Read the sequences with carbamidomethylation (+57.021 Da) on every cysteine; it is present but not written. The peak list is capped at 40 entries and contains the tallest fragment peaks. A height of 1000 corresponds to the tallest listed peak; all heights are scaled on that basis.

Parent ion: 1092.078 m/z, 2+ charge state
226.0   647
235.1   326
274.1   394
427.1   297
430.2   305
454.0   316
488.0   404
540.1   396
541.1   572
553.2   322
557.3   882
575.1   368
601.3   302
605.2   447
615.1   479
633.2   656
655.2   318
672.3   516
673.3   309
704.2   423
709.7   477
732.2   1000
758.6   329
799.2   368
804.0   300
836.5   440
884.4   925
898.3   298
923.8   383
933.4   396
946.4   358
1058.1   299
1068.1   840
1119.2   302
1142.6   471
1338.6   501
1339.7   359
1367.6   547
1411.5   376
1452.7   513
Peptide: SSSSFHVINLQVPDDVLVAR, probability 0.90
Mods: none
Formula: C96H155N27O31
Monoisotopic mass: 2182.1382 Da
Explained intensity: 34%
Backbone bonds with an ion: 6 of 19
Protein: Adenylate kinase (adk, Q110C6)
Taxon: Trichodesmium erythraeum
Observed mass: 2182.141 Da
Residues the ladder does not order: S1-H6, N9-V12, P13-D14, V16-R20
Peak annotations:
226.0   647 = none
235.1   326 = none
274.1   394 = none
427.1   297 = none
430.2   305 = none
454.0   316 = none
488.0   404 = none
540.1   396 = none
541.1   572 = none
553.2   322 = none
557.3   882 = y5
575.1   368 = none
601.3   302 = none
605.2   447 = a6
615.1   479 = b6-H2O
633.2   656 = b6
655.2   318 = none
672.3   516 = y6
673.3   309 = none
704.2   423 = a7
709.7   477 = none
732.2   1000 = b7
758.6   329 = none
799.2   368 = none
804.0   300 = none
836.5   440 = none
884.4   925 = y8
898.3   298 = none
923.8   383 = none
933.4   396 = none
946.4   358 = none
1058.1   299 = none
1068.1   840 = none
1119.2   302 = none
1142.6   471 = none
1338.6   501 = y12
1339.7   359 = y12 isotope
1367.6   547 = none
1411.5   376 = none
1452.7   513 = none

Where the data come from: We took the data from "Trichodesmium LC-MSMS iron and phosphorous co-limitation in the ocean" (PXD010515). Sampled organism(s): Trichodesmium erythraeum IMS101. Experimental condition: strain: IMS101. The peptides result from digestion with trypsin. Measured on Orbitrap Fusion. Fragment m/z values are accurate only to about 0.5.